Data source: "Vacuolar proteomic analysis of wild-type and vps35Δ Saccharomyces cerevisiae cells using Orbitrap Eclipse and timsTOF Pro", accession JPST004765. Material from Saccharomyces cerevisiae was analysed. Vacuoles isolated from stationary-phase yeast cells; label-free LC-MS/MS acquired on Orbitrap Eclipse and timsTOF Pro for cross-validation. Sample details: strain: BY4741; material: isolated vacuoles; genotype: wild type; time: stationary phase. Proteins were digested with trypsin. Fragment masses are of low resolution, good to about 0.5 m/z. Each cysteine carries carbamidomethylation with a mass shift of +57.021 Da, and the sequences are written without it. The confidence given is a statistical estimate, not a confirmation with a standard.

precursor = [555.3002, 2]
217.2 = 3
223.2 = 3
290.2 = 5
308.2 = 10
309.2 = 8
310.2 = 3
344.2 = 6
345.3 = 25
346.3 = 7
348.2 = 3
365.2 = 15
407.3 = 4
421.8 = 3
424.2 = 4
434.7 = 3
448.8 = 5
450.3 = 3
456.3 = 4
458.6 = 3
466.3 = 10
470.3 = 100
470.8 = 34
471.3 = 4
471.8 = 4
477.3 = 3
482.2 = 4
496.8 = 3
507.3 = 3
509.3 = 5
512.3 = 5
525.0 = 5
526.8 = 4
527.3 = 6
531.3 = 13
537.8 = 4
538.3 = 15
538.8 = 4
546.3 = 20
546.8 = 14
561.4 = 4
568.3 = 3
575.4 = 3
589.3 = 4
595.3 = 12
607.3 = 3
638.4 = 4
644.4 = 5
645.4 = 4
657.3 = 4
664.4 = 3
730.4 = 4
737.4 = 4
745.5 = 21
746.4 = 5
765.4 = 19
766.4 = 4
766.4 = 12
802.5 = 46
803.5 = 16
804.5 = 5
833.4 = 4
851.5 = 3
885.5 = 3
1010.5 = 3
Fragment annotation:
345.3 y3+
531.3 y5+
644.4 y6+
745.5 y7+
802.5 y8+
470.3 y9++
526.8 y10++
308.2 b3+
365.2 b4+
466.3 b5+
765.4 b8+
456.3 y4-H2O+
290.2 b3-H2O+
561.4 b6-H2O+
737.4 a8+
546.3 parent-H2O++
746.4 y7+ isotope
766.4 b8+ isotope
803.5 y8+ isotope
Candidate: GLHGTLGEPTK, 0.99
Mods: none
Formula: C48H80N14O16
Theoretical neutral mass: 1108.5877 Da
Precursor error: -1.6 ppm
Intensity explained: 58%
Backbone bonds with an ion: 7 of 10
Organism: Saccharomyces cerevisiae
Observed mass: 1108.586 Da
Specificity: one end was not made by the enzyme
Order not shown by the fragments: G7-E8, P9-K11